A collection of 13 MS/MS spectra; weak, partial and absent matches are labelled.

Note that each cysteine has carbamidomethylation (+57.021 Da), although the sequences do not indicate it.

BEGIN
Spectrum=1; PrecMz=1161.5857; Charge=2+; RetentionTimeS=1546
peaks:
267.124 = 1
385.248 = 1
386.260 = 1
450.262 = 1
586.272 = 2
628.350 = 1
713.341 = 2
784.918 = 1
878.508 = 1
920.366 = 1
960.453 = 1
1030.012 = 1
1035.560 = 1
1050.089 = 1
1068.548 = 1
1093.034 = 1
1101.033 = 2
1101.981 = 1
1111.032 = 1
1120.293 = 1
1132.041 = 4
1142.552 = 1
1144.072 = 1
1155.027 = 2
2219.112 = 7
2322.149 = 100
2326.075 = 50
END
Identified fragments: 385.248 [y3 +PIR] | 1093.034 [y19^2+] | 960.453 [b17-18^2+] | 2322.149 [precursor]
Putative peptide: HQAIFDNTTSLTDEHLNPIR
Conf.: 60%
Alternatives: anything else (prob. 40%)

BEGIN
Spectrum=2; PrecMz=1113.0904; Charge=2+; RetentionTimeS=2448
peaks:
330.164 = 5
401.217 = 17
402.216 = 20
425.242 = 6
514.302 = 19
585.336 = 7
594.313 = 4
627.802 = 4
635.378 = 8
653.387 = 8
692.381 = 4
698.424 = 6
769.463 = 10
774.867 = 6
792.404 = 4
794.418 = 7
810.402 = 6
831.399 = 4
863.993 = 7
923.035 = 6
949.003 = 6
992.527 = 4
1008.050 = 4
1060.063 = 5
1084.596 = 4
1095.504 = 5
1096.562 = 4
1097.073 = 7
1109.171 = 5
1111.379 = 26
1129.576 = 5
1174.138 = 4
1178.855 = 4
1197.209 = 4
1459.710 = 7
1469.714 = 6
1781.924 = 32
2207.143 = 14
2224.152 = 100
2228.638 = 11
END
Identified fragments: 401.217 [y3 +PER] | 514.302 [y4 +I] | 585.336 [y5 +A] | 698.424 [y6 +L] | 769.463 [y7 +A] | 1459.710 [y14] | 330.164 [b3 +EIS] | 653.387 [b6 +LPI] | 425.242 [b4-18] | 635.378 [b6-18]
Putative peptide: EISLPILCNASNGSALAIPER
Conf.: 90%
Alternatives: none in contention
Modified residues: only the fixed ones; Chemical formula: C95H161N27O32S

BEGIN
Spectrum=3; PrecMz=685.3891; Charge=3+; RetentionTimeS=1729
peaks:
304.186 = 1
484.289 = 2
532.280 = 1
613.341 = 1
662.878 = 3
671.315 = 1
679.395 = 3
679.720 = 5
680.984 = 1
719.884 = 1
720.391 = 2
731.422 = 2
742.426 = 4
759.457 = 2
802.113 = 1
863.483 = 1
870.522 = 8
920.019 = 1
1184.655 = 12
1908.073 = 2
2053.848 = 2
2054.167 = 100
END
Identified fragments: 731.422 [y7] | 1184.655 [y12] | 532.280 [b4] | 742.426 [b6 +PL] | 870.522 [b7 +K] | 484.289 [b8^2+ +P] | 719.884 [b13^2+] | 1908.073 [b18] | 679.395 [precursor-18^3+] | 679.720 [precursor-17^3+] | 2054.167 [precursor] | 720.391 [b13^2+ 13C]
Putative peptide: EVFRPLKPAGEVDLTALAK
Conf.: 90%
Alternatives: none in contention
Modified residues: none; Chemical formula: C94H156N24O27

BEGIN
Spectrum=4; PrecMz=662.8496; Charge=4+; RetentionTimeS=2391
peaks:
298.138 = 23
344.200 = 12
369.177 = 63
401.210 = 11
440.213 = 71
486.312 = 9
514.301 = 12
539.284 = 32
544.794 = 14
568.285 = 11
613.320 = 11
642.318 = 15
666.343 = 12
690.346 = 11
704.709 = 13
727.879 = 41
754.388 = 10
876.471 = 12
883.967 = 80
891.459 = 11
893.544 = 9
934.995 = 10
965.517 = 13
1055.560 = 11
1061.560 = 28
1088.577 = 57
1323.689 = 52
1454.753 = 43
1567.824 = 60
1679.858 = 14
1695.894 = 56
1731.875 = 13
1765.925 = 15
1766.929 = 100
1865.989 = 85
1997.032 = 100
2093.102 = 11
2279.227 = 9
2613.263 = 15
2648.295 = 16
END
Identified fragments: 642.318 [y5] | 1088.577 [y9] | 544.794 [y9^2+] | 613.320 [y10^2+ +H] | 1454.753 [y12 +TQ] | 727.879 [y12^2+] | 1567.824 [y13 +L] | 1695.894 [y14 +Q] | 1766.929 [y15 +A] | 883.967 [y15^2+] | 1865.989 [y16 +V] | 1997.032 [y17 +M] | 666.343 [y17^3+] | 1055.560 [y18^2+ +L] | 298.138 [b3 +[-17.0265]-QSV] | 369.177 [b4 +A] | 440.213 [b5 +A] | 539.284 [b6 +V] | 2093.102 [y18-17] | 344.200 [int VLM]
Putative peptide: [-17.0265]-QSVAAVLMVAQLTQHPVHICHVAR
Conf.: 99%
Alternatives: none in contention
Modified residues: cyclisation to pyroglutamate on the N-terminus; Chemical formula: C116H190N36O31S2

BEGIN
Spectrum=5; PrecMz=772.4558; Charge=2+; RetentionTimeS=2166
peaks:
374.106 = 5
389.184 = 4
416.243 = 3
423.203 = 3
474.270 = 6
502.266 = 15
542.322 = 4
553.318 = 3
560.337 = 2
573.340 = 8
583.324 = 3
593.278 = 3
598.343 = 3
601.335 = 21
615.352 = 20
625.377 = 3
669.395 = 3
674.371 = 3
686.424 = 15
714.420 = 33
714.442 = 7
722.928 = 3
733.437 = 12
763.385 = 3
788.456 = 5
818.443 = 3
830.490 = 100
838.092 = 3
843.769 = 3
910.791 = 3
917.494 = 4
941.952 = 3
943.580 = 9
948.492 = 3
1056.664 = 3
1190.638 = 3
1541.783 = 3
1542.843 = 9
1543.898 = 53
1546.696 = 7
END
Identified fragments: 733.437 [y7] | 830.490 [y8 +P] | 943.580 [y9 +L] | 1056.664 [y10 +L] | 722.928 [y14^2+] | 601.335 [b6] | 714.420 [b7 +L] | 583.324 [b6-18] | 573.340 [a6] | 686.424 [a7] | 1543.898 [precursor] | 389.184 [int PGSF] | 502.266 [int PGSFL] | 615.352 [int PGSFLL]
Putative peptide: VPGSFLLPPPPPVAR
Conf.: 90%
Alternatives: none in contention
Modified residues: none; Chemical formula: C75H118N18O17

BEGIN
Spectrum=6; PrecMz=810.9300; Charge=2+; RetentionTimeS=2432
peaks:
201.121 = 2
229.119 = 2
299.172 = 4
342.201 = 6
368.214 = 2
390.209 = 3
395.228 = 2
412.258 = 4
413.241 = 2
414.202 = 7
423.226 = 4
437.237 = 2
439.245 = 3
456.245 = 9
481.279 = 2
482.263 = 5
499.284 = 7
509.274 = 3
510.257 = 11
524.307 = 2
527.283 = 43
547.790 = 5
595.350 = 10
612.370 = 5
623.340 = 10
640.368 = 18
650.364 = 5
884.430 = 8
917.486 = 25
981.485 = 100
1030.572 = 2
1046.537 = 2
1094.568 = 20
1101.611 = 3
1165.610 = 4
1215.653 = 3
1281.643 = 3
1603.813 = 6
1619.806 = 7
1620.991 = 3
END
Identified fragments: 390.209 [y3 +NTR] | 650.364 [y5 +FI] | 884.430 [y7 +SM[+15.9949]] | 981.485 [y8 +P] | 1094.568 [y9 +L] | 547.790 [y9^2+] | 1165.610 [y10 +A] | 229.119 [b2 +DL] | 342.201 [b3 +L] | 456.245 [b4 +N] | 527.283 [b5 +A] | 640.368 [b6 +L] | 917.486 [y8-64] | 1030.572 [y9-64] | 1101.611 [y10-64] | 1215.653 [y11-64] | 509.274 [b5-18] | 510.257 [b5-17] | 623.340 [b6-17] | 201.121 [a2] | 612.370 [a6] | 299.172 [int LNA] | 412.258 [int LLNA]
Putative peptide: DLLNALPSM[+15.9949]FINTR
Conf.: 99%
Alternatives: none in contention
Modified residues: oxidation on M9; Chemical formula: C71H117N19O22S

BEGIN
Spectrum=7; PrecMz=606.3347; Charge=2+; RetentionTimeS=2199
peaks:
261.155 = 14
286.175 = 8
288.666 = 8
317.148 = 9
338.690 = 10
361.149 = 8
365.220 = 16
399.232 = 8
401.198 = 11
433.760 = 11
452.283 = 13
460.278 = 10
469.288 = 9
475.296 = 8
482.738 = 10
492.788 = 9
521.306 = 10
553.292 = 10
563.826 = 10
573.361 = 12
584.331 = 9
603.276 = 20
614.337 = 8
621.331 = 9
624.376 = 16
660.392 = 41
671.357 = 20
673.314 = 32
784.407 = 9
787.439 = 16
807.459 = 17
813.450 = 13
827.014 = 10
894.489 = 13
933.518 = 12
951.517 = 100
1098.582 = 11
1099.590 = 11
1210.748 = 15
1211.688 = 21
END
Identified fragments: 460.278 [y4] | 573.361 [y5 +L] | 660.392 [y6 +S] | 807.459 [y7 +F] | 894.489 [y8 +S] | 951.517 [y9 +G] | 1098.582 [y10 +F] | 261.155 [b2 +LF] | 933.518 [y9-18] | 1099.590 [y10 13C]
Putative peptide: LFGSFSLEALK
Conf.: 99%
Alternatives: none in contention
Modified residues: none; Chemical formula: C58H90N12O16

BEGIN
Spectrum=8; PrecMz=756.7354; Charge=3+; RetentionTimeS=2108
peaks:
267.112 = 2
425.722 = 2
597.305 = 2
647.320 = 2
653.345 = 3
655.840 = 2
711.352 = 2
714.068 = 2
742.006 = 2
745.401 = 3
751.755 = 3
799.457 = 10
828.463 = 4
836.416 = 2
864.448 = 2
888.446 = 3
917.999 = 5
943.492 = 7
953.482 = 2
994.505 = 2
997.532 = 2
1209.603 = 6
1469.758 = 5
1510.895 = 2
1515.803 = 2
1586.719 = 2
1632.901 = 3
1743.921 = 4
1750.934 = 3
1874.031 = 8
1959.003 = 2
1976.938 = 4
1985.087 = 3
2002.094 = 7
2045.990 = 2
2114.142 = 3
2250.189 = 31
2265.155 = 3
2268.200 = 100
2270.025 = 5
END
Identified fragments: 799.457 [y7] | 1632.901 [y14] | 1874.031 [y16 +LQ] | 2002.094 [y17 +Q] | 267.112 [b2 +EH] | 1469.758 [b12] | 1750.934 [b15 +PAL] | 1743.921 [y15-17] | 1985.087 [y17-17] | 2268.200 [precursor]
Putative peptide: EHQLQDLLQNHLPALLEEK
Conf.: 90%
Alternatives: none in contention
Modified residues: none; Chemical formula: C100H162N28O32

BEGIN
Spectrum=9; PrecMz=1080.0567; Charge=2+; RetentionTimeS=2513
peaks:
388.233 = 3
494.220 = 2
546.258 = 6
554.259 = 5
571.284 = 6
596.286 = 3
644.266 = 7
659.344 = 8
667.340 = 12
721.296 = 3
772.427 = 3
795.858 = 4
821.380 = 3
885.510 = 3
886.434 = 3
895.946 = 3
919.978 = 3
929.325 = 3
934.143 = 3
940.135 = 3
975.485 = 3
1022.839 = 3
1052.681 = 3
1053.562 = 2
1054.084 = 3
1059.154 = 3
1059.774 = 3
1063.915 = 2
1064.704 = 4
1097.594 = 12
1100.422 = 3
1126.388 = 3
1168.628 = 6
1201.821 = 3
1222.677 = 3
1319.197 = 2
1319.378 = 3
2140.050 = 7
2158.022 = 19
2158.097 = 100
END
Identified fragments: 546.258 [y4] | 659.344 [y5 +I] | 772.427 [y6 +I] | 885.510 [y7 +L] | 1097.594 [y9 +PD] | 1168.628 [y10 +A] | 571.284 [b6] | 554.259 [b6-17] | 667.340 [b7-17]
Putative peptide: QASGNLLCFAPDLIINEQR
Conf.: 90%
Alternatives: none in contention
Modified residues: only the fixed ones; Chemical formula: C93H151N27O30S

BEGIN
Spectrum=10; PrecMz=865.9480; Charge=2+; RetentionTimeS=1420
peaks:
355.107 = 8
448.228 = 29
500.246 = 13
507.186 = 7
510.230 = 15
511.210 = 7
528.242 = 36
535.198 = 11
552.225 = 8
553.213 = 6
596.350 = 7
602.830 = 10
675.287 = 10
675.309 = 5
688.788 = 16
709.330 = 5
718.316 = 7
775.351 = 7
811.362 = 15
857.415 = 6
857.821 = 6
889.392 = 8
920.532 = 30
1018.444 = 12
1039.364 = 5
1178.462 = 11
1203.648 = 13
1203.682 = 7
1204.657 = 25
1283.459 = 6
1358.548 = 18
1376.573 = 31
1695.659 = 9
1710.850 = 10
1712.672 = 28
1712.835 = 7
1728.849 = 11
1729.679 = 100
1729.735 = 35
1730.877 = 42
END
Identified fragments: 596.350 [y6] | 920.532 [y10] | 1203.648 [y13 +PGE] | 528.242 [b6] | 811.362 [b9 +PGE] | 510.230 [b6-18] | 511.210 [b6-17] | 500.246 [a6] | 1730.877 [precursor]
Putative peptide: AGDQGVPGEPGAVGPLGPR
Conf.: 60%
Alternatives: anything else (prob. 40%)

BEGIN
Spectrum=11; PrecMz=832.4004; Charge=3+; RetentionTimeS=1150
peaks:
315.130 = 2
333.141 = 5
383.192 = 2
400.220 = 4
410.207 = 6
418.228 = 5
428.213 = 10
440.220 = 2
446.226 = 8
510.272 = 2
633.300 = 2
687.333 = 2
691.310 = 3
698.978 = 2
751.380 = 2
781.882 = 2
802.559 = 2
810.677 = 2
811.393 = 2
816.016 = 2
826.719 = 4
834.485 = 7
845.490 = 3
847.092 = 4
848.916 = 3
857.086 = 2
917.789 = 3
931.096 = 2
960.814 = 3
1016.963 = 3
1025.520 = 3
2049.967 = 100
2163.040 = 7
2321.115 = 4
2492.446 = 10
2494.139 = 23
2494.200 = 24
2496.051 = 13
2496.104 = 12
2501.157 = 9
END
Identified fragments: 691.310 [y6] | 2049.967 [y20] | 2163.040 [y21 +L] | 2321.115 [y23 +AS] | 333.141 [b4] | 446.226 [b5 +L] | 687.333 [b8 +PGS] | 1016.963 [y20-17^2+] | 315.130 [b4-18] | 428.213 [b5-18] | 418.228 [a5] | 826.719 [precursor-17^3+] | 383.192 [int PPTS] | 410.207 [int NPPT]
Putative peptide: SSASLPGSNPPTSHSVLNAPESCAK
Conf.: 60%
Alternatives: anything else (prob. 40%)

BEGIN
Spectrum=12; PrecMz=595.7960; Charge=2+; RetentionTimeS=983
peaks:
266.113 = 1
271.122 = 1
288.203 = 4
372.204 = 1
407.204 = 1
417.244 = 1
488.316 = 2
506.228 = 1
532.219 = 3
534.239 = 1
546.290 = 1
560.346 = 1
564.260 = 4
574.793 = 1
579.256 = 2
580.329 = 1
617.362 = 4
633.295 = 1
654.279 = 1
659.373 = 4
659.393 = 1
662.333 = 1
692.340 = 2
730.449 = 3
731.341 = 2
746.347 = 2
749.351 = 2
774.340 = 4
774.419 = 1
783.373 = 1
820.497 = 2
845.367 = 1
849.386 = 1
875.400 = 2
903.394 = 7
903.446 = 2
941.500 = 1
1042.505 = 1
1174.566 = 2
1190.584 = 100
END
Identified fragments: 288.203 [y2 +LR] | 417.244 [y3 +E] | 546.290 [y4 +E] | 659.373 [y5 +L] | 903.446 [y7 +ED] | 532.219 [b4] | 774.340 [b6 +LE] | 903.394 [b7 +E] | 1042.505 [y8-17] | 271.122 [b2-17] | 746.347 [a6] | 1190.584 [precursor]
Putative peptide: MREDLEELR
Conf.: 99%
Alternatives: none in contention
Modified residues: none; Chemical formula: C48H83N15O18S

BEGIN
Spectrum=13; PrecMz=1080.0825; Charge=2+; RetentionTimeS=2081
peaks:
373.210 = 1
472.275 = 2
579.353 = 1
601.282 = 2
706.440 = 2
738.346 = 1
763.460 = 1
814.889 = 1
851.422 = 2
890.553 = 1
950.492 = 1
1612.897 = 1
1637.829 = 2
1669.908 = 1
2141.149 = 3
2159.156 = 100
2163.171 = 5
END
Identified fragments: 579.353 [y5] | 601.282 [b5] | 738.346 [b6 +H] | 851.422 [b7 +L] | 950.492 [b8 +V] | 1637.829 [b15] | 2159.156 [precursor]
Putative peptide: VCQNVHLVESTSLLGLVYK
Conf.: 90%
Alternatives: none in contention
Modified residues: only the fixed ones; Chemical formula: C96H159N25O29S

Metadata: The sample was prepared from Mus musculus. Proteins interacting with YBX1 were immunoprecipitated from total lysate of mouse bone marrow myeloma cells using a YBX1 antibody and identified by mass spectrometry. The sample: material: bone marrow myeloma cells; treatment: immunoprecipitation with anti-YBX1 antibody; extract: YBX1 immunoprecipitate, in-gel trypsin digest. Protein digestion was performed with trypsin. Acquisition: CID on Q Exactive HF.